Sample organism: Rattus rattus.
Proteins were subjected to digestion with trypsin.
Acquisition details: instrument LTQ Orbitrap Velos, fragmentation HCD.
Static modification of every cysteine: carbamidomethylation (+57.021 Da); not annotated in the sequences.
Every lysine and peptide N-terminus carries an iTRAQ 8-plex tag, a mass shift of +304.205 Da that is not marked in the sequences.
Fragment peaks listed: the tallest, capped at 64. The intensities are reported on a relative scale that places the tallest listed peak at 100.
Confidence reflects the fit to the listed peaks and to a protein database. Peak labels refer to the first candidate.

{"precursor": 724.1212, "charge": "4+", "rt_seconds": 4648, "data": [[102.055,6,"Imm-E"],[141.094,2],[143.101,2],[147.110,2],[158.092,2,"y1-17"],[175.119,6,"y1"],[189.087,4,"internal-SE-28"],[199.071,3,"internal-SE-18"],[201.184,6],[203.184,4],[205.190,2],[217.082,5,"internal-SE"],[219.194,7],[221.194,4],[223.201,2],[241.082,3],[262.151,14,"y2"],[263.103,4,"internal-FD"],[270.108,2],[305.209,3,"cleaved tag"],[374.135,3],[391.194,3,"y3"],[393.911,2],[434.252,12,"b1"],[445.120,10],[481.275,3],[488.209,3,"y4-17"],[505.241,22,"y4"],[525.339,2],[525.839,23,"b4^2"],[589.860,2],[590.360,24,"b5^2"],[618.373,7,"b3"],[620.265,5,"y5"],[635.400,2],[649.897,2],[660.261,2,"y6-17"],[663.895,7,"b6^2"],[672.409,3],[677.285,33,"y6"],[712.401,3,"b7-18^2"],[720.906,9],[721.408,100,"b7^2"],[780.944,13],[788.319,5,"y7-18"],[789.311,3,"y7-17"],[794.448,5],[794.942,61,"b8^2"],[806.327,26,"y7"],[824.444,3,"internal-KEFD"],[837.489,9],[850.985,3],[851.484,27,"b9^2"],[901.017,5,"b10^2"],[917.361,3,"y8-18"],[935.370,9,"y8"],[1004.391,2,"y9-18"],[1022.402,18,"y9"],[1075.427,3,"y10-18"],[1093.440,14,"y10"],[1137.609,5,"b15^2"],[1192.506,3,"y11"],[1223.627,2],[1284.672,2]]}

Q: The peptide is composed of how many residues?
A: Its length is 20 residues.

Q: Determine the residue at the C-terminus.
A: It is arginine (R).

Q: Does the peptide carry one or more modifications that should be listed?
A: No reportable modification.

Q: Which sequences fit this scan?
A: EALKEFDFLVASEEGDNESR
Reliability: almost certain, 99%

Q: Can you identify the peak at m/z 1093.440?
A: The peak at m/z 1093.440 is y10: the last 10 residues (ASEEGDNESR), charge 1+.

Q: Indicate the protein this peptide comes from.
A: Striatin (Strn, P70483, Rattus norvegicus), residues 283 to 302 (other genes whose proteins hold it: 1).

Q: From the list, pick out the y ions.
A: y1, y2, y3, y4, y5, y6, y7, y8, y9, y10 and y11.